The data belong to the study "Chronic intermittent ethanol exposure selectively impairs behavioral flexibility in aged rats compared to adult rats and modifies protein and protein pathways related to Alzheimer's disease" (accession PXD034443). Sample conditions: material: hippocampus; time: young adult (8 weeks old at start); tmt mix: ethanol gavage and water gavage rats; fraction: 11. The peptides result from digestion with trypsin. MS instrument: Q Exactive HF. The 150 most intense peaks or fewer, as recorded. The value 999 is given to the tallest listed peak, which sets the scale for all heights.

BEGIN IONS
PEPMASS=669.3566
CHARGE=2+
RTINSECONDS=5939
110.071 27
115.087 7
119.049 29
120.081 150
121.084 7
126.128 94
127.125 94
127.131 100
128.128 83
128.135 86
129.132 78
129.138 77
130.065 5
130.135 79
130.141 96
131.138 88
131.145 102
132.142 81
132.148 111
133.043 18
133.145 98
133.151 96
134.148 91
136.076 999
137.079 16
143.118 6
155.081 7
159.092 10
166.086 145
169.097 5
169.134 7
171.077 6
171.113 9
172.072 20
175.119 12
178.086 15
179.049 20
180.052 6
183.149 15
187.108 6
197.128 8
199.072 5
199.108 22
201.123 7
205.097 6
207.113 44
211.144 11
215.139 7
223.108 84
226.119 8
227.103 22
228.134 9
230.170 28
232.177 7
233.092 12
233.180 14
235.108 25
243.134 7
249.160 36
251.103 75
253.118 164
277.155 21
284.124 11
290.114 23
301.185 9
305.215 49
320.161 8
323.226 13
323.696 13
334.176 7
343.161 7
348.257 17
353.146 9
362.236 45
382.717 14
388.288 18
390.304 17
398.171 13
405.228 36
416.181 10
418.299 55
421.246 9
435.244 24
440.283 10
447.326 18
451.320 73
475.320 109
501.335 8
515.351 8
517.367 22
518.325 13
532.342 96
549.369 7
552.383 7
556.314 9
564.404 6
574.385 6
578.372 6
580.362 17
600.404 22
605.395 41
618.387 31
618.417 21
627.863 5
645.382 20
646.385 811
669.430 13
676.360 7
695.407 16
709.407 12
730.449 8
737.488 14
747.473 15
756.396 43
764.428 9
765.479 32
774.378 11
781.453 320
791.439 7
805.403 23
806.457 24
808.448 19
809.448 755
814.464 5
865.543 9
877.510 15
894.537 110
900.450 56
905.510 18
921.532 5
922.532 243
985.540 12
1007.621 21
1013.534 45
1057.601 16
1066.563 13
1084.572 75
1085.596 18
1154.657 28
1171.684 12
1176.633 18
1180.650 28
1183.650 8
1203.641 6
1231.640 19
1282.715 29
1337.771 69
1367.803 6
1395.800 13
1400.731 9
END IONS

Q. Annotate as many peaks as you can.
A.
166.09  y1
253.12  y2
416.18  y3
362.24  b1
475.32  b2
532.34  b3
646.39  b4
809.45  b5
922.53  b6
1085.60  b7
235.11  y2-H2O
398.17  y3-H2O
791.44  b5-H2O
905.51  b6-NH3
447.33  a2
618.39  a4
781.45  a5
894.54  a6
1057.60  a7
143.12  internal LG-CO
171.11  internal LG
172.07  internal GN
223.11  internal YS-CO
233.09  internal YS-H2O
249.16  internal YL-CO
251.10  internal YS
277.16  internal YL
120.08  immonium F
136.08  immonium Y
305.22  intact tag
126.13  reporter ion
127.13  reporter ion
127.13  reporter ion
128.13  reporter ion
128.14  reporter ion
129.13  reporter ion
129.14  reporter ion
130.14  reporter ion
130.14  reporter ion
131.14  reporter ion
131.15  reporter ion
132.14  reporter ion
132.15  reporter ion
133.15  reporter ion
133.15  reporter ion
134.15  reporter ion
121.08  immonium F 13C
137.08  immonium Y 13C

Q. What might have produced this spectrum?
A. [+304.2071]-GLGNYLYSF
P(correct): 0.99

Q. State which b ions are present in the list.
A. b1, b2, b3, b4, b5, b6 and b7.

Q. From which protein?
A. Synapse-associated protein 1 (Syap1, A6K2N4), residues 65 to 73.

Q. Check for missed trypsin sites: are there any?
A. Zero.